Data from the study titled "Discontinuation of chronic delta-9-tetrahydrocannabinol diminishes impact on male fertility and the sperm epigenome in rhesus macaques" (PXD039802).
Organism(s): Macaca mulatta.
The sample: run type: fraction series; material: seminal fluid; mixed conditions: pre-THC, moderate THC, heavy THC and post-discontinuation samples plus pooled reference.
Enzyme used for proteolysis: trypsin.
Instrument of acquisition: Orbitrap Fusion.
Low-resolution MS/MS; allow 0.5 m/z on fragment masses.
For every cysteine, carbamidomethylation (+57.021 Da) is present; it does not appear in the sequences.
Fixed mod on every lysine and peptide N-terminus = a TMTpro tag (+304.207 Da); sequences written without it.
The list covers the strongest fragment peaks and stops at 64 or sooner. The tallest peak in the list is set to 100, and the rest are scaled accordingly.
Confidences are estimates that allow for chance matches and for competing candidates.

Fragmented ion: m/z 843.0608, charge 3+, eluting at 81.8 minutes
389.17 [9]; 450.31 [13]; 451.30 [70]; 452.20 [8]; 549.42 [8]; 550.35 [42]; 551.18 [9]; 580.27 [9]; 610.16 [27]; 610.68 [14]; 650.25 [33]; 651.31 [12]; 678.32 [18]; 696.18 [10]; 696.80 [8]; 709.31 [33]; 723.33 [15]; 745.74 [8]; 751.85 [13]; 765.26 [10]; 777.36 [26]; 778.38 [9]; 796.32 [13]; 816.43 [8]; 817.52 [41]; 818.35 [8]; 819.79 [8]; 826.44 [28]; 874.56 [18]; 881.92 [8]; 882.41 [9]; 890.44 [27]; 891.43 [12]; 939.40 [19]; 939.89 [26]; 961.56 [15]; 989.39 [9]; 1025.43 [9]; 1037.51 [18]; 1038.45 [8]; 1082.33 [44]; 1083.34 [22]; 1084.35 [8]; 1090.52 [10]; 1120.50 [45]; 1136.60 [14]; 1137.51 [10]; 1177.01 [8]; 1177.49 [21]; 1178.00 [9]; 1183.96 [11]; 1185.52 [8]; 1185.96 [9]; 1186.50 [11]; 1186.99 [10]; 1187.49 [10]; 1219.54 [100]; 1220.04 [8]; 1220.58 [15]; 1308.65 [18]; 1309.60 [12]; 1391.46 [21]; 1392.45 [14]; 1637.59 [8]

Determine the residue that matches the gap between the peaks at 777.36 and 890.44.
Gap: 113.08 | Match: leucine or isoleucine (L/I) | Residue mass: 113.08

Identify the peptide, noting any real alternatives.
CVNVIFVGDHGMEDVTCDR (secure, 99%)

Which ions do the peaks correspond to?
1219.54: y10, 1082.33: y9, 817.52: b12++, 650.25: y5, 610.16: y10++, 890.44: b5, 777.36: b4, 939.89: b14++, 1083.34: y9 isotope, 1177.49: b18++, 1391.46: y12, 1308.65: b9, 1037.51: b6, 678.32: b3, 723.33: b10++, 1136.60: b7, 1392.45: y12 isotope, 751.85: b11++, 1309.60: b9 isotope, 651.31: y5 isotope, 891.43: b5 isotope, 765.26: y6, 1137.51: b7 isotope, 696.18: y12++, 882.41: b13++, 551.18: y4, 1025.43: y8, 778.38: b4 isotope, 989.39: b15++, 1637.59: y14, 1038.45: b6 isotope, 745.74: y13++, 819.79: y14++